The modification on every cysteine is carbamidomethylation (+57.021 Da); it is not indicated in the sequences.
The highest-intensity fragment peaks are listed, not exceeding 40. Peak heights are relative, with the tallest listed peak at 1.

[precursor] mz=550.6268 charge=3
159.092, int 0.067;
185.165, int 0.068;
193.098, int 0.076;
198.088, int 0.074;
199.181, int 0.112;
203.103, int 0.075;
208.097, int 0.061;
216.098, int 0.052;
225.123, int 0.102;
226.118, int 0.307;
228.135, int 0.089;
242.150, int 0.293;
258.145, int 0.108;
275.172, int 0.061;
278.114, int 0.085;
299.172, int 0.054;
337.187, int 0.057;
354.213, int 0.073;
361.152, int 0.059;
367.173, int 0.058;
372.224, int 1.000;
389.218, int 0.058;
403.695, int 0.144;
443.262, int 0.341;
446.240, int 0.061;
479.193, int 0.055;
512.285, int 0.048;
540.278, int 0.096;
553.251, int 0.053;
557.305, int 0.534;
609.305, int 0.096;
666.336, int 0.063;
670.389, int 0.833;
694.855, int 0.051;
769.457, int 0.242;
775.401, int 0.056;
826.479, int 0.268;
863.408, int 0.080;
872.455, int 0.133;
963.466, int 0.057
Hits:
* LQFGYNTGVINAPQK, 0.99
Modified residues: none
Theoretical neutral mass: 1648.8573 Da
Explained intensity: 81%
Bond coverage: 11 of 14
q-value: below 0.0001
From protein: Solute carrier family 2, facilitated glucose transporter member 1 (Slc2a1, P17809)
Residues: 24-38
Organism: Mus musculus
Observed mass: 1648.859 Da
Order taken from the database: L1-Q2, N6-T7, Q14-K15
Peak identities: 198.088 -> internal NT-H2O, 216.098 -> internal NT, 225.123 -> b2-NH3, 226.118 -> internal PQ, 228.135 -> internal IN, 242.150 -> b2, 258.145 -> y2-NH3, 275.172 -> y2, 278.114 -> internal YN, 299.172 -> internal INA, 354.213 -> y3-H2O, 372.224 -> y3, 389.218 -> b3, 443.262 -> y4, 446.240 -> b4, 512.285 -> y10-H2O²⁺, 540.278 -> y5-NH3, 557.305 -> y5, 609.305 -> b5, 670.389 -> y6, 769.457 -> y7, 826.479 -> y8, 863.408 -> b8-H2O, 963.466 -> b9-NH3

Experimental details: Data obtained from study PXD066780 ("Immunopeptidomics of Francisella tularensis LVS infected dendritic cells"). Data were acquired on peptides that had not been treated with a protease. MS instrument: Q Exactive.